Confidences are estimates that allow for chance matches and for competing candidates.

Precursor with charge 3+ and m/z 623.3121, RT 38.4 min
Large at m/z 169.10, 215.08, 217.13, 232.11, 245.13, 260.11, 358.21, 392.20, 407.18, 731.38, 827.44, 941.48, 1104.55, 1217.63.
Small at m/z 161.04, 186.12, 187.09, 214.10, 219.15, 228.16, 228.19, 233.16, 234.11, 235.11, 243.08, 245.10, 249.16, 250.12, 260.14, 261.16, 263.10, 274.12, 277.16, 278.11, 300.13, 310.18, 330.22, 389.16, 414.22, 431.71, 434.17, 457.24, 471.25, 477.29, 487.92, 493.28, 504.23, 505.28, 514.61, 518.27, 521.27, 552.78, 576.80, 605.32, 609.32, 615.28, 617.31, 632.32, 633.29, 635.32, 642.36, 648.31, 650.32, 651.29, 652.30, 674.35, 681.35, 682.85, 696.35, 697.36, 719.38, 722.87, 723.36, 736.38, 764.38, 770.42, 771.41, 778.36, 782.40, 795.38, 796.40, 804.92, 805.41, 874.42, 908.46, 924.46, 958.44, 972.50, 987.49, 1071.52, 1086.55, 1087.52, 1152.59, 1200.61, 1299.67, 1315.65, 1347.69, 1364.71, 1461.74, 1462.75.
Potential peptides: {"C(+57.02)VFPFIYNGQK(+57.02)FYK": "fairly high, 90%"}
Mass error: +0.9 ppm; Cleavages seen: 11 of 13; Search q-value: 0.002; Precursor neutral mass: 1866.914 Da; Residues the ladder does not order: C1-V2, Y13-K14
Peak assignments: int(FP-CO) at 217.13, a2 at 232.11, int(FI-CO) at 233.16, int(FP) at 245.13, int(IY-CO) at 249.16, int(YN-CO) at 250.12, b2 at 260.11, int(FI) at 261.16, int(IY) at 277.16, int(YN) at 278.11, int(NGQ) at 300.13, y2 at 310.18, int(PFI) at 358.21, b3-H2O at 389.16, int(FPF) at 392.20, b3 at 407.18, y6++ at 414.22, y3 at 457.24, y7++ at 471.25, y11+++ at 487.92, b4 at 504.23, int(FPFI) at 505.28, int(GQK(+57.02)F) at 518.27, int(PFIY) at 521.27, y8++ at 552.78, y9++ at 609.32, p-H2O+++ at 617.31, int(PFIYN) at 635.32, y4 at 642.36, b5 at 651.29, y10-NH3++ at 674.35, y10++ at 682.85, y11-NH3++ at 722.87, y11++ at 731.38, a6 at 736.38, b6 at 764.38, y5 at 770.42, y12-NH3++ at 796.40, y12++ at 804.92, y12++ 13C at 805.41, y6 at 827.44, y7-NH3 at 924.46, y7 at 941.48, y8-NH3 at 1087.52, y8 at 1104.55, y9-NH3 at 1200.61, y9 at 1217.63, y10 at 1364.71, y11 at 1461.74, y11 13C at 1462.75

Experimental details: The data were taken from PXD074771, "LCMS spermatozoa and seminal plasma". The sample was obtained from Equus caballus. Conditions of this sample: material: seminal plasma. Protease used: trypsin. Spectra were acquired by HCD fragmentation; the instrument was Q Exactive HF.